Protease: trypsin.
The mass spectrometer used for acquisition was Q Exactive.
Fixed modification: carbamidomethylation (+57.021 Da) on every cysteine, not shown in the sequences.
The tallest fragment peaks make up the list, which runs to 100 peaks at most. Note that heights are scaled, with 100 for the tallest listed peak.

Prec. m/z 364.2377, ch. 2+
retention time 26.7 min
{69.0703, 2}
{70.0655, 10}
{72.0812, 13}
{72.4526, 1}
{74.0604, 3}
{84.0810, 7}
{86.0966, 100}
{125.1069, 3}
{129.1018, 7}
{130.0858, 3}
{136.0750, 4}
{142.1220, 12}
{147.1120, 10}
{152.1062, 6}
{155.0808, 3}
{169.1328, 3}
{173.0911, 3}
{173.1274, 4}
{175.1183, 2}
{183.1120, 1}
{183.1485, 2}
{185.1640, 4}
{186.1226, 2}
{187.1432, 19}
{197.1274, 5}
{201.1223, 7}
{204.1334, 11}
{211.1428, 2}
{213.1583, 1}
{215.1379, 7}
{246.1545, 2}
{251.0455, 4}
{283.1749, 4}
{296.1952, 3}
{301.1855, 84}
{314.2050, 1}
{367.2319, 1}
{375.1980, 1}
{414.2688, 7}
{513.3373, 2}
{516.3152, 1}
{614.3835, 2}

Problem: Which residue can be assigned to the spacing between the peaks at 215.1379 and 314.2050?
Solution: The spacing comes out at 99.0671. That corresponds to valine (V), residue mass 99.0684.

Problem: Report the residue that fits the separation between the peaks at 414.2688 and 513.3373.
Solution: Subtraction gives 99.0685, which matches the residue mass of valine (V) (99.0684).

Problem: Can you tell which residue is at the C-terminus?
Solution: That is lysine (K).

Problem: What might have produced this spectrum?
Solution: LTVIPGK
How sure: 0.99

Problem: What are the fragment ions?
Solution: immonium L/I 86.0966, y3 301.1855, a2 187.1432, immonium V 72.0812, y2 204.1334, immonium P 70.0655, y1 147.1120, b2 215.1379, immonium K-NH3 84.0810, y1-H2O 129.1018, y4 414.2688, internal TV 201.1223, b2-H2O 197.1274, internal VI-CO 185.1640, internal TV-CO 173.1274, y3-H2O 283.1749, b3-H2O 296.1952, y1-NH3 130.0858, internal PG 155.0808, immonium T 74.0604, y5 513.3373, y6 614.3835, y2-H2O 186.1226, internal IP 211.1428, internal IP-CO 183.1485, internal VI 213.1583, internal TV-H2O 183.1120, b3 314.2050, internal VIPG 367.2319

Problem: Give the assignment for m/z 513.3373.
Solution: m/z 513.3373 is assigned as y5, that is, the last 5 residues (VIPGK), charge 1+.

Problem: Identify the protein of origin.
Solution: Chlorite dismutase (cld2, A0A0K2GDB5), residues 128 to 134.

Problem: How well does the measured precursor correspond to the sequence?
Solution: m/z calculated: 364.2393. Resulting error: -4.3 ppm.